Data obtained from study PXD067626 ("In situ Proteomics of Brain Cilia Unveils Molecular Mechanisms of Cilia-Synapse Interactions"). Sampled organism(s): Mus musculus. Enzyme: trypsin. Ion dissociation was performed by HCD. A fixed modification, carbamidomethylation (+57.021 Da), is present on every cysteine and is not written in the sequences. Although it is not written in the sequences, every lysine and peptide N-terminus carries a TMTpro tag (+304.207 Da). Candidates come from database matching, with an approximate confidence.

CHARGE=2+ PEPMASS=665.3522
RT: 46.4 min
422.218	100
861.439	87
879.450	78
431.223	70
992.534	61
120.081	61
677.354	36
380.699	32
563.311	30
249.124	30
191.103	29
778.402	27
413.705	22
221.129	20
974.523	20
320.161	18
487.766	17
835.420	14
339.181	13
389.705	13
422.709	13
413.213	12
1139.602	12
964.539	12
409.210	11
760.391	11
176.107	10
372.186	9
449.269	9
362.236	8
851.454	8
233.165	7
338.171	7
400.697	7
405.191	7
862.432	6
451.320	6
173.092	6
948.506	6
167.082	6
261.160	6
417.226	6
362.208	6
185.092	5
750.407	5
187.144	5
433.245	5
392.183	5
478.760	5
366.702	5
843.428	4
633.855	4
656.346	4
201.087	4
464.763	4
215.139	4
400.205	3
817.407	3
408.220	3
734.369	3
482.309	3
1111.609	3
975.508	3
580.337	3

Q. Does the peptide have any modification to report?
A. Negative.

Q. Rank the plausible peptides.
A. GSNNTTLFTA, 99%

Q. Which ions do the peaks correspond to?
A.
m/z 120.081: imm. F
m/z 173.092: y2-H2O
m/z 187.144: internal-TL-CO
m/z 191.103: y2
m/z 215.139: internal-TL
m/z 221.129: internal-FT-CO
m/z 233.165: internal-LF-CO
m/z 249.124: internal-FT
m/z 261.160: internal-LF
m/z 320.161: y3-H2O
m/z 338.171: y3
m/z 362.208: internal-TLF
m/z 362.236: b1
m/z 433.245: y4-H2O
m/z 449.269: b2
m/z 563.311: b3
m/z 656.346: precursor-H2O++
m/z 677.354: b4
m/z 750.407: a5
m/z 760.391: b5-H2O
m/z 778.402: b5
m/z 851.454: a6
m/z 861.439: b6-H2O
m/z 879.450: b6
m/z 964.539: a7
m/z 974.523: b7-H2O
m/z 975.508: b7-NH3
m/z 992.534: b7
m/z 1111.609: a8
m/z 1139.602: b8

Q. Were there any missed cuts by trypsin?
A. No, none.

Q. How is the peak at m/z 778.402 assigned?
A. The peak at m/z 778.402 is assigned to b5, which represents the first 5 residues (GSNNT), charge 1+.

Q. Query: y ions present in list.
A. y2 and y3.

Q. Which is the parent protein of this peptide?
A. Exportin-2 (Cse1l, Q9ERK4), residues 534 to 543.